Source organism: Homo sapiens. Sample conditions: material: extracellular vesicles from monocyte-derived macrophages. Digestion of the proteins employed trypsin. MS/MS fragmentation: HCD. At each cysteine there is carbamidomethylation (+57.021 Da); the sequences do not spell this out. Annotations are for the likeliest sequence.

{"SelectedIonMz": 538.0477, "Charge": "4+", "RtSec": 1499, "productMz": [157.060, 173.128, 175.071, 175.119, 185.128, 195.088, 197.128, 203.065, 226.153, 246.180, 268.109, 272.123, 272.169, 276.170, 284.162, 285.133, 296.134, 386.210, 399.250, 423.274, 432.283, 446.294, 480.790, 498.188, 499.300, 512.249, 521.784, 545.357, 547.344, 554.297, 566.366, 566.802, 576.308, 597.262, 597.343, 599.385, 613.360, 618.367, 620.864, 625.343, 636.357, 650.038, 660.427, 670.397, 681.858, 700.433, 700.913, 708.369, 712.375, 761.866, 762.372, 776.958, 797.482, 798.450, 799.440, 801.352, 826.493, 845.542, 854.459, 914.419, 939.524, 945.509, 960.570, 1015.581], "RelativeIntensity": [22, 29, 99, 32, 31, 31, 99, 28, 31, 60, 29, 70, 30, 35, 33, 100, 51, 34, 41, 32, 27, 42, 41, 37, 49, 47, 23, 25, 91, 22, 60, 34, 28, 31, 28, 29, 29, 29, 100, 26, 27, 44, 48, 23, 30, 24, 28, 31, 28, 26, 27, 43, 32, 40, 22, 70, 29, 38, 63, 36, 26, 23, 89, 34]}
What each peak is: y2 +VK (246.180), y4 +SI (446.294), y5 +T (547.344), y6 +I (660.427), y8 +GK (845.542), y8^2+ (423.274), y9 +N(deam) (960.570), y9^2+ (480.790), y11^2+ +FK (618.367), y13^3+ +FI (499.300), y14^2+ +G (776.958), y15^2+ +V (826.493), b2 +DS (203.065), b5 +TGH (498.188), b6 +V (597.262), b8 +GF (801.352), b9 +I (914.419), a2 (175.071), int(TGH) (296.134)
ID: DSTGHVGFIFKN(deam)GKITSIVK
Certainty: secure
PTMs: deamidation on N12 | Formula: C98H157N25O29 | Observed mass: 2148.162 Da
Likely also present: FHINLCSGNHIAFHLNPR, charge 4, m/z 537.52; its peaks: y1 (175.119), y2 (272.169), b2 (285.133), y3 (386.210), b5 (625.343), y5 (636.357), y7 (854.459)